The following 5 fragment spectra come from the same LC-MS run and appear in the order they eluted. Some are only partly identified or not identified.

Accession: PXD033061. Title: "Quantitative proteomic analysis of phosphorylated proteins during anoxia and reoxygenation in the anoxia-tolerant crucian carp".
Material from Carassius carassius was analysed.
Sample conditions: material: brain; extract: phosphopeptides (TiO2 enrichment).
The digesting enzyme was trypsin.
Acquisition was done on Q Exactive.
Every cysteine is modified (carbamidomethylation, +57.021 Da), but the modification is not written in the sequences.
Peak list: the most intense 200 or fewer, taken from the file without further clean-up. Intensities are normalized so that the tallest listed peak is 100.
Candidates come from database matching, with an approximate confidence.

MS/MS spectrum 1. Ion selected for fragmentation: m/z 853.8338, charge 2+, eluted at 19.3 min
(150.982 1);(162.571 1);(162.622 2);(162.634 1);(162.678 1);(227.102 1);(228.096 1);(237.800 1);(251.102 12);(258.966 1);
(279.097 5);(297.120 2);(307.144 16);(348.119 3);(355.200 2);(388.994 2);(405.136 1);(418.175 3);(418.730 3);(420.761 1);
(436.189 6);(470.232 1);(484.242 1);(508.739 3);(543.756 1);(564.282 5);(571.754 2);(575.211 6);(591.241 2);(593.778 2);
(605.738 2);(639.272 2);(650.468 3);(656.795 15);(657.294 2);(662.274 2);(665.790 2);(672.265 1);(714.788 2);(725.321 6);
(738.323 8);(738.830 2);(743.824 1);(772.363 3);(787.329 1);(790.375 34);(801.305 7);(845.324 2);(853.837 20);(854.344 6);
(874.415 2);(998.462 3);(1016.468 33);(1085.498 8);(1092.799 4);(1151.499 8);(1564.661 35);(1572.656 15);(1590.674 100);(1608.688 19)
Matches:
1. DYSGTS[Phospho]PEPEKECK (confidence 90%)
Fragment annotation: 307.144 is y2 | 436.189 is y3 | 564.282 is y4 | 790.375 is y6 | 1016.468 is y8 | 508.739 is y8++ | 714.788 is y12++ | 279.097 is b2 | 418.175 is y3-H2O | 772.363 is y6-H2O | 998.462 is y8-H2O | 1085.498 is y9-H3PO4 | 593.778 is y10-H3PO4++ | 348.119 is b3-H2O | 405.136 is b4-H2O | 251.102 is a2 | 845.324 is parent-NH3++ | 853.837 is parent++ | 484.242 is int. EPEK | 854.344 is parent++ isotope

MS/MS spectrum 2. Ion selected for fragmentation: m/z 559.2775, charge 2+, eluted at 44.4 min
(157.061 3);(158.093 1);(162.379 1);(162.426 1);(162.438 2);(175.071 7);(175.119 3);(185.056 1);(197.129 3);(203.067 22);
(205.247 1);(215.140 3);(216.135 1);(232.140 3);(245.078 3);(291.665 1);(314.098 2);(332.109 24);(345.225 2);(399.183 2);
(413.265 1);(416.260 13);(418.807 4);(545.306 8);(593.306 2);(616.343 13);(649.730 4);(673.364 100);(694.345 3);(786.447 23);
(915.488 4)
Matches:
1. EVTDGALEQR (confidence 70%)
2. anything else (confidence 30%)
Fragment annotation: 175.119 is y1 | 545.306 is y4 | 616.343 is y5 | 673.364 is y6 | 158.093 is y1-NH3

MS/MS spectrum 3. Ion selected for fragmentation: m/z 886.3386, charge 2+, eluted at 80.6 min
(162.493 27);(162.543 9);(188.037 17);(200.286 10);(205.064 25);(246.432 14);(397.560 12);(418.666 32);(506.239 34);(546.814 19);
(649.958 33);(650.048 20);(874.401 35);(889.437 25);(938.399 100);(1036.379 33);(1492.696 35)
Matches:
1. GM[Oxidation]YDGPVSEFS[Phospho]PM[Oxidation]SR (confidence 55%)
2. anything else (confidence 45%)
Fragment annotation: 506.239 is y4 | 1036.379 is y8 | 205.064 is b2 | 938.399 is y8-H3PO4

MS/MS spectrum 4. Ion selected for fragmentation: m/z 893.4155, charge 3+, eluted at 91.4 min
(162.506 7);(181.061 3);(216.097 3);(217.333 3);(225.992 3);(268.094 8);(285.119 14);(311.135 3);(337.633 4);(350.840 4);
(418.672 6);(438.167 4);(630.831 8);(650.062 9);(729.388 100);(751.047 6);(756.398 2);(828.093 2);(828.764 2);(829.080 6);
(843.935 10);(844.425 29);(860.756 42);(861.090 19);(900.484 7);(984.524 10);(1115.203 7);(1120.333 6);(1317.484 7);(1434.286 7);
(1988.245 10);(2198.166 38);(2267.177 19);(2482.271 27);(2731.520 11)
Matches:
1. SQS[Phospho]TEVS[Phospho]IKGLEVSTKDPSLQER (confidence 25%)
2. SQS[Phospho]TEVSIKGLEVS[Phospho]TKDPSLQER (confidence 25%)
3. SQS[Phospho]TEVSIKGLEVST[Phospho]KDPSLQER (confidence 10%)
4. SQS[Phospho]T[Phospho]EVSIKGLEVSTKDPSLQER (confidence 5%)
5. anything else (confidence 35%)
The peaks do not settle the modification site.
Fragment annotation (top candidate): 729.388 is y6 | 844.425 is y7 | 900.484 is y16++ | 216.097 is b2 | 984.524 is y18-H3PO4++ | 2198.166 is y20-H3PO4 | 285.119 is b3-H3PO4 | 860.756 is parent-H3PO4+++ | 861.090 is parent-H3PO4+++ isotope

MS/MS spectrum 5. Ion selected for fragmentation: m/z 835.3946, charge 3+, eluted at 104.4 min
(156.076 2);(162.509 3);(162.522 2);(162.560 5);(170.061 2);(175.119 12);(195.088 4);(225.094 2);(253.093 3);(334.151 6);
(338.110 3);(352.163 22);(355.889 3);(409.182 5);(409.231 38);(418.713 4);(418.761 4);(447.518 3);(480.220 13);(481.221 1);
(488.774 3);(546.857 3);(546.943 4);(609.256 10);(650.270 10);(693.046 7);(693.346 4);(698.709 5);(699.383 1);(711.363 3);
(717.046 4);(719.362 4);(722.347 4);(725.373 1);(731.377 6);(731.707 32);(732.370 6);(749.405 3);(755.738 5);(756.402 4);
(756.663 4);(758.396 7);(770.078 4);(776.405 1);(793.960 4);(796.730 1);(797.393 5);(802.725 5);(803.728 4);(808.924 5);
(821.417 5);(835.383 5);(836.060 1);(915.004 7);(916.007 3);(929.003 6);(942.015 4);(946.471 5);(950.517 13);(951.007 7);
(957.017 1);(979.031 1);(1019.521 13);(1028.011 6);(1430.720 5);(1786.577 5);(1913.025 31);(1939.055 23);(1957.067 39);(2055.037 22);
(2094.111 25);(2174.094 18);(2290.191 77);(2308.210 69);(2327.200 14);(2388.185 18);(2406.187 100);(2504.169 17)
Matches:
1. VDHGAEIVIETLRLS[Phospho]GGTS[Phospho]PHR (confidence 60%)
2. VDHGAEIVIET[Phospho]LRLSGGTS[Phospho]PHR (confidence 15%)
3. anything else (confidence 25%)
The peaks do not settle the modification site.
Fragment annotation (top candidate): 175.119 is y1 | 409.231 is y3 | 352.163 is b3 | 409.182 is b4 | 480.220 is b5 | 722.347 is b7 | 821.417 is b8 | 693.346 is y7-H3PO4 | 2055.037 is y19-H3PO4 | 334.151 is b3-H2O | 2504.169 is parent | 481.221 is b5 isotope